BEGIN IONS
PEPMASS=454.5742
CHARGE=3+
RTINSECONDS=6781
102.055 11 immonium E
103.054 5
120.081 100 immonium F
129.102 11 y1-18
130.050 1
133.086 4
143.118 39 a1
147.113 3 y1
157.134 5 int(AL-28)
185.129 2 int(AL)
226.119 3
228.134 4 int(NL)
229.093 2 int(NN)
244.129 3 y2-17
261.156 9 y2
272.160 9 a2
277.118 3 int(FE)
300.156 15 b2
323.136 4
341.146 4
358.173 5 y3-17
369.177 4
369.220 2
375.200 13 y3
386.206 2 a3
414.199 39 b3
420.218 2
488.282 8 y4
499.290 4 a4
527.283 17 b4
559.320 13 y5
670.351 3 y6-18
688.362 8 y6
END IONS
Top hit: [+57.0215]-LENLFEALNNK
Assignment confidence: 75%

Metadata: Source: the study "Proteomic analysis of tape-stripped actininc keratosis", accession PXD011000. The specimen is from Homo sapiens. Experimental condition: material: skin stratum corneum (tape strip); clinical group: actinic keratosis lesion. The peptides come from proteins digested with trypsin. The measurements used Q Exactive as the mass spectrometer and HCD for fragmentation.